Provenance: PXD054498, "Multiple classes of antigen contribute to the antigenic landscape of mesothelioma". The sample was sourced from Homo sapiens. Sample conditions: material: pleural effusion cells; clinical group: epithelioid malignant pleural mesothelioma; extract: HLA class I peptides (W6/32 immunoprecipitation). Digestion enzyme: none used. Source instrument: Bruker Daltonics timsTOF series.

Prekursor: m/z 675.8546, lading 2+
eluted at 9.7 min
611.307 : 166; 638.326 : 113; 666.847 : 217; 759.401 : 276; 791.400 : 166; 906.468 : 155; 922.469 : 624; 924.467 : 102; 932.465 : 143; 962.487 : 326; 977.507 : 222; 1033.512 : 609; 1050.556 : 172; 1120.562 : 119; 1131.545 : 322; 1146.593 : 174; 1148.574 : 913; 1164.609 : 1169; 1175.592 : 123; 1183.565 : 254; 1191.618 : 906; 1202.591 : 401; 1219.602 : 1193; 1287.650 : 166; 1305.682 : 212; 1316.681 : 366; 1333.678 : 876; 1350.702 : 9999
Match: SVNKYRGTAGNAL (0.99)
Formula: C57H95N19O19
Bond coverage: 8 of 12
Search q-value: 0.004
Protein's organism: Homo sapiens
Measured neutral mass: 1349.695 Da
Order not shown by the fragments: S1-V2, R6-T8, G10-N11
Peak identities:
* 666.847 = precursor-H2O²⁺
* 759.401 = y8
* 906.468 = b8
* 922.469 = y9
* 977.507 = b9
* 1050.556 = y10
* 1120.562 = a11
* 1131.545 = b11-NH3
* 1146.593 = y11-H2O
* 1148.574 = b11
* 1164.609 = y11
* 1191.618 = a12
* 1202.591 = b12-NH3
* 1219.602 = b12
* 1350.702 = precursor